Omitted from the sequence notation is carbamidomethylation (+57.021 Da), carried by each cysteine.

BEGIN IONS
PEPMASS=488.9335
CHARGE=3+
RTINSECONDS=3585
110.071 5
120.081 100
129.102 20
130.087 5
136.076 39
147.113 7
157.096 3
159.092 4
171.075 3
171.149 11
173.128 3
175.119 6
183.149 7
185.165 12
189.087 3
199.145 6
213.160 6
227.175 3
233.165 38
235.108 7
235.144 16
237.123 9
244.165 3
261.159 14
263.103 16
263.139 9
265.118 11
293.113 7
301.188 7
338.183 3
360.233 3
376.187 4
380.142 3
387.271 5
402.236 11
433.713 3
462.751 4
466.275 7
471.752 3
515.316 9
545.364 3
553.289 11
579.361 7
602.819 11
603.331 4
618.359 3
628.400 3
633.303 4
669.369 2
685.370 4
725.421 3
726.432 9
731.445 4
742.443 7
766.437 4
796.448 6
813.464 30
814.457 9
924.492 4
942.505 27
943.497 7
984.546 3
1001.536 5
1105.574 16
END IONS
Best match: FLVYESFLYRK
Confidence: 0.99
Modifications: none
Molecular formula: C73H105N15O17
Theoretical neutral mass: 1463.7813 Da
Error: -1.8 ppm
Intensity explained: 70%
Cleavages seen: 8 of 10
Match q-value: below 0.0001
Organism: Mus musculus
Order not fixed by the main ion series: F1-L2, Y9-R10
Ions assigned: imm F 120.081, y1-H2O 129.102, y1-NH3 130.087, imm Y 136.076, y1 147.113, LV-CO internal 185.165, LV internal 213.160, a2 233.165, SF internal 235.108, VY-CO internal 235.144, b2 261.159, VY internal 263.139, YE-CO internal 265.118, YE internal 293.113, b3 360.233, y7-H2O²⁺ 462.751, y3 466.275, y7²⁺ 471.752, y8²⁺ 553.289, y4 579.361, y9²⁺ 602.819, y5 726.432, y6-NH3 796.448, y6 813.464, y7-H2O 924.492, y7 942.505, y8 1105.574

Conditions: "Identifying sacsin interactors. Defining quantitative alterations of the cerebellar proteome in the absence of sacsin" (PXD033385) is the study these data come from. Organisms in this study: Homo sapiens and Mus musculus. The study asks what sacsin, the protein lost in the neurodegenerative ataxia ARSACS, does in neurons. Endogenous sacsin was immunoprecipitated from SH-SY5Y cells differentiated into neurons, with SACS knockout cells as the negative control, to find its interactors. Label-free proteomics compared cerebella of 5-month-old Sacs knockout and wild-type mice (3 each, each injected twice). Recorded for this sample: strain: C57BL/6; material: cerebellum; genotype: Sacs knockout; extract: whole tissue lysate (8 M urea); method: Orbitrap Exploris 480. Protease: trypsin. Ion dissociation was performed by HCD.